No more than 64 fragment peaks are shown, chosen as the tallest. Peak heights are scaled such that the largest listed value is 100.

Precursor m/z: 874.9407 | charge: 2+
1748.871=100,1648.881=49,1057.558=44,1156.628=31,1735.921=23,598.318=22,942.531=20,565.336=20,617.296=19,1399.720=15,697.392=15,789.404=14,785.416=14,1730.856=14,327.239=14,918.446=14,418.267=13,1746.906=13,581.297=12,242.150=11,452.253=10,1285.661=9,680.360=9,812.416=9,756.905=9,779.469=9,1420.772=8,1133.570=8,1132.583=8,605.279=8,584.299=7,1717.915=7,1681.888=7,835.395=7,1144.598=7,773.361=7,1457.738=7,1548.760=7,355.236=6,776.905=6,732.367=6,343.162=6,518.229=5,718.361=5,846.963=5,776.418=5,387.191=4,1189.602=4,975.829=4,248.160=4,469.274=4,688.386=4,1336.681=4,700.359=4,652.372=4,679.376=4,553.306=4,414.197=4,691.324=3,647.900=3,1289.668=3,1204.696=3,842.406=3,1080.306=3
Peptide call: VTADMVK(+86.04)EALEEAEK (tentative)
Neutral mass: 1747.867 Da
Identified fragments: 605.279 is y5+, 718.361 is y6+, 789.404 is y7+, 918.446 is y8+, 1132.583 is y9+, 1548.760 is y13+, 387.191 is b4+, 518.229 is b5+, 617.296 is b6+, 1144.598 is b10+, 700.359 is y6-H2O+, 1748.871 is precursor+

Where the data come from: Sample source (organism): Mus musculus. Experimental condition: material: kidney. The peptides result from digestion with trypsin. The peptides were measured on timsTOF Pro. Fragment m/z values are singly charged equivalents where a charge could be assigned, and as recorded otherwise.